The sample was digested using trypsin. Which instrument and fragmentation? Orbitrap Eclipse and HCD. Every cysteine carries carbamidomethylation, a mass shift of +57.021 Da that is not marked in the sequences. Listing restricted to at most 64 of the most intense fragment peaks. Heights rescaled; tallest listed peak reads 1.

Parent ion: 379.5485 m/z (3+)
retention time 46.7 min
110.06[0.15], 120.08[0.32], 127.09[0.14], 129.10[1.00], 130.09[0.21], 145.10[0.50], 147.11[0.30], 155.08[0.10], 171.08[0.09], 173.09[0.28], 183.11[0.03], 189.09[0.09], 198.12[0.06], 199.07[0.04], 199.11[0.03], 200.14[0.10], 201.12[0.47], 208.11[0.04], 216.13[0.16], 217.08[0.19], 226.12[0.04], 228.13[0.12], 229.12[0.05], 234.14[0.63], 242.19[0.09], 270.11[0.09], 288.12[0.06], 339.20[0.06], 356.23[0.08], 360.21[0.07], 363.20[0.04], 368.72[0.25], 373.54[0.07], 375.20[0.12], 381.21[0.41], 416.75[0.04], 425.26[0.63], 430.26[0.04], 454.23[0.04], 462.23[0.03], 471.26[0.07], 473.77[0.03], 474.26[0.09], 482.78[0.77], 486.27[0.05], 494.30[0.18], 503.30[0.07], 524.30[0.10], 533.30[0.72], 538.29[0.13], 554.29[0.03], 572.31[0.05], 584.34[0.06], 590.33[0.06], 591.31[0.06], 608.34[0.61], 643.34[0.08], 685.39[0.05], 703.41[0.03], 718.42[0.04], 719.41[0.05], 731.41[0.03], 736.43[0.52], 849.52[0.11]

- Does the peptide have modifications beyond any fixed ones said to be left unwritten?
  No modification to report.

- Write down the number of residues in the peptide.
  Number of residues: 10.

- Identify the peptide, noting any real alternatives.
  ATDLKNLFSK (prob. 0.99)

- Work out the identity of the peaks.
  - 147.11: y1
- 234.14: y2
- 381.21: y3
- 494.30: y4
- 608.34: y5
- 736.43: y6
- 368.72: y6^2+
- 849.52: y7
- 425.26: y7^2+
- 482.78: y8^2+
- 533.30: y9^2+
- 173.09: b2
- 288.12: b3
- 643.34: b6
- 129.10: y1-H2O
- 130.09: y1-NH3
- 216.13: y2-H2O
- 363.20: y3-H2O
- 590.33: y5-H2O
- 591.31: y5-NH3
- 718.42: y6-H2O
- 719.41: y6-NH3
- 360.21: y6-NH3^2+
- 416.75: y7-NH3^2+
- 473.77: y8-H2O^2+
- 474.26: y8-NH3^2+
- 524.30: y9-H2O^2+
- 155.08: b2-H2O
- 270.11: b3-H2O
- 145.10: a2
- 373.54: precursor-H2O^3+
- 189.09: TD-CO internal
- 199.07: TD-H2O internal
- 200.14: NL-CO internal
- 201.12: DL-CO internal
- 217.08: TD internal
- 228.13: NL internal
- 229.12: DL internal
- 242.19: LK internal
- 356.23: LKN internal
- 375.20: NLF internal
- 462.23: NLFS internal
- 471.26: DLKN internal
- 503.30: KNLF internal
- 120.08: imm(F)

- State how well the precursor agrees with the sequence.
  By calculation the m/z is 379.5485, which means an error of 0.0 ppm.

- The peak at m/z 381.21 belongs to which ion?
  For m/z 381.21, the assignment is y3: the last 3 residues (FSK), charge 1+.

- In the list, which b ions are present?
  b2, b3 and b6.

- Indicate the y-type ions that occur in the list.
  y1, y2, y3, y4, y5, y6, y7, y8 and y9.